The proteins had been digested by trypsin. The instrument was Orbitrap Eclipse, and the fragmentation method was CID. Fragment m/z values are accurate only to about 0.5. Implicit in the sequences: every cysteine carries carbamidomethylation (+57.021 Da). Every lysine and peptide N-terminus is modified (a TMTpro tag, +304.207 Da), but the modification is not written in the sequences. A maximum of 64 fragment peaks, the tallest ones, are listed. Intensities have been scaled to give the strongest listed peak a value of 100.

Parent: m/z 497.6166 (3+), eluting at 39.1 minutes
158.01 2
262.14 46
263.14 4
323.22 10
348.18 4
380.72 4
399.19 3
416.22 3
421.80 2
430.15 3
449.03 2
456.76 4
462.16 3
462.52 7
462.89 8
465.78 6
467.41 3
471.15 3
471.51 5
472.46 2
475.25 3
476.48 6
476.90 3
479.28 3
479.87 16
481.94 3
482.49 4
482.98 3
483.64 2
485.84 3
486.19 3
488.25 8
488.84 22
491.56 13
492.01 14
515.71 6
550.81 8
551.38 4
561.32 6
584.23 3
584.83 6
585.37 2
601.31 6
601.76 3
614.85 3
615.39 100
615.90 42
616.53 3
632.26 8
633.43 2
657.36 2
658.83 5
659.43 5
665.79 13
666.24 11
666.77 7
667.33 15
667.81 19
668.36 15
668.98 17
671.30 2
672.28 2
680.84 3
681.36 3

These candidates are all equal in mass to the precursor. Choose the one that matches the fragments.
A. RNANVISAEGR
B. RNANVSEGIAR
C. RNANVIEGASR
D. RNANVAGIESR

RNANVAGIESR, choice D. Compare the matched b and y ions: 6 for A, 7 for B, 9 for C and 11 for D.

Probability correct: 99%
Peaks accounted for: 262.14 = y2, 492.01 = prec-H2O^3, 550.81 = b8^2, 561.32 = y5, 615.39 = b9^2, 632.26 = y6, 633.43 = y6 13C